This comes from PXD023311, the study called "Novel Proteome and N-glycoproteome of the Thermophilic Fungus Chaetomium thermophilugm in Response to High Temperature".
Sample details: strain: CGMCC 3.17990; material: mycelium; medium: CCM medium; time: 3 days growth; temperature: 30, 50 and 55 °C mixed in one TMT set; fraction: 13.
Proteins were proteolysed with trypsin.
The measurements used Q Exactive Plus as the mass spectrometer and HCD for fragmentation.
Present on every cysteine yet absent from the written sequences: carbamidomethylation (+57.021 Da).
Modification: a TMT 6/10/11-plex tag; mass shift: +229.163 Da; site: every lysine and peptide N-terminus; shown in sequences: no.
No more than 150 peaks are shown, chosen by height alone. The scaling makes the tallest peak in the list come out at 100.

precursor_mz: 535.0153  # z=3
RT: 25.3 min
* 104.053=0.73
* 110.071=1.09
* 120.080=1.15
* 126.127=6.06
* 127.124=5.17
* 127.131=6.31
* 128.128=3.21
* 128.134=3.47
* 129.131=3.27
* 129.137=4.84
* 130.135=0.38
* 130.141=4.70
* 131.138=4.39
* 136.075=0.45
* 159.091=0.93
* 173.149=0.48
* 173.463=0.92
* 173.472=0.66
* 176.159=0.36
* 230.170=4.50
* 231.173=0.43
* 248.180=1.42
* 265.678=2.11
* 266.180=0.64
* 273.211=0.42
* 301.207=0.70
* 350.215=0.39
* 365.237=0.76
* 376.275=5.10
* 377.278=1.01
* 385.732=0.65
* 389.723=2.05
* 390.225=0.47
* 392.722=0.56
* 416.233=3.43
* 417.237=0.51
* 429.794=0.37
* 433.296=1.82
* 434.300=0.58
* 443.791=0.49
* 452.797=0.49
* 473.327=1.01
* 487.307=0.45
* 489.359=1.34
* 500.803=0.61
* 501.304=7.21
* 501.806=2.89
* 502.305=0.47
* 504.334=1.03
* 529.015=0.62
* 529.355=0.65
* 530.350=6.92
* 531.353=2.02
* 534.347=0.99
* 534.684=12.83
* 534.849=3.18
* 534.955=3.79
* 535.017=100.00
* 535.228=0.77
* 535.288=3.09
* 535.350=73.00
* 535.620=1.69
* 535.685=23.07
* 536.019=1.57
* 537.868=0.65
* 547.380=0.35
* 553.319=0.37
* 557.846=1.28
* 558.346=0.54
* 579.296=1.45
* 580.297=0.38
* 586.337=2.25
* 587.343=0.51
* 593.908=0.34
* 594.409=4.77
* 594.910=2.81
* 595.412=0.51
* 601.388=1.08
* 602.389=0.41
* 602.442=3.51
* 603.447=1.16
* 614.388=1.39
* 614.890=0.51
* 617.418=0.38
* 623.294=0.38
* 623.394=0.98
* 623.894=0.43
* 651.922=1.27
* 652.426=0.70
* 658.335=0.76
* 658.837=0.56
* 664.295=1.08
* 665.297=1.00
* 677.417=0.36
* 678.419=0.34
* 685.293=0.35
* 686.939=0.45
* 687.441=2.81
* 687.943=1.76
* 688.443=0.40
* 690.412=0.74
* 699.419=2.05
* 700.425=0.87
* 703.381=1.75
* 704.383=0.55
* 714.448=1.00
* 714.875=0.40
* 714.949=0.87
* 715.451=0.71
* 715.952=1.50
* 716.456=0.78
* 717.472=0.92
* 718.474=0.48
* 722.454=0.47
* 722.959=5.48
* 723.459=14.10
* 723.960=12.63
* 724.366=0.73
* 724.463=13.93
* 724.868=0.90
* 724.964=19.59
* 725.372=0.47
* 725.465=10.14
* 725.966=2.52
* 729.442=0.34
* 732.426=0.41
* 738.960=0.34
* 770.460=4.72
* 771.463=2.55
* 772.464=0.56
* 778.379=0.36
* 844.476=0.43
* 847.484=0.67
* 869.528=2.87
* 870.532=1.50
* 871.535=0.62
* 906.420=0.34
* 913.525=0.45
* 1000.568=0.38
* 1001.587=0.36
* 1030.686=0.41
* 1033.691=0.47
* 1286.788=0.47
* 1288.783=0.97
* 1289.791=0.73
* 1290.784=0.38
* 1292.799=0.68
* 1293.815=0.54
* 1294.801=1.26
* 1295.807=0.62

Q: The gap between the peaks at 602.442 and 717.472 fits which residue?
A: The match is aspartate (D): gap 115.030, residue mass 115.027.

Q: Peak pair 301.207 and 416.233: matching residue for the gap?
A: Spacing 115.026 -> aspartate (D), residue mass 115.027.

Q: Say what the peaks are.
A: reporter ion = 126.127, reporter ion = 127.124, reporter ion = 127.131, reporter ion = 128.128, reporter ion = 128.134, reporter ion = 129.131, reporter ion = 129.137, reporter ion = 130.135, reporter ion = 130.141, reporter ion = 131.138, whole tag = 230.170, whole tag 13C = 231.173, a1 = 273.211, b1 = 301.207, y1 = 376.275, y1 13C = 377.278, b2 = 416.233, b2 13C = 417.237, b4(2+) = 443.791, y2 = 489.359, b5(2+) = 501.304, b5(2+) 13C = 501.806, b5(2+) 13C2 = 502.305, p-18(3+) = 529.015, p(3+) = 535.017, p(3+) 13C = 535.350, p(3+) 13C2 = 535.685, p(3+) 13C3 = 536.019, y5(2+) = 537.868, b6(2+) = 557.846, b6(2+) 13C = 558.346, y6(2+) = 594.409, y6(2+) 13C = 594.910, y6(2+) 13C2 = 595.412, y3 = 602.442, y3 13C = 603.447, b7(2+) = 614.388, b7(2+) 13C = 614.890, y7(2+) = 651.922, y7(2+) 13C = 652.426, y4 = 717.472, y4 13C = 718.474

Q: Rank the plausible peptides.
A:
- ADIKDLLK [99%]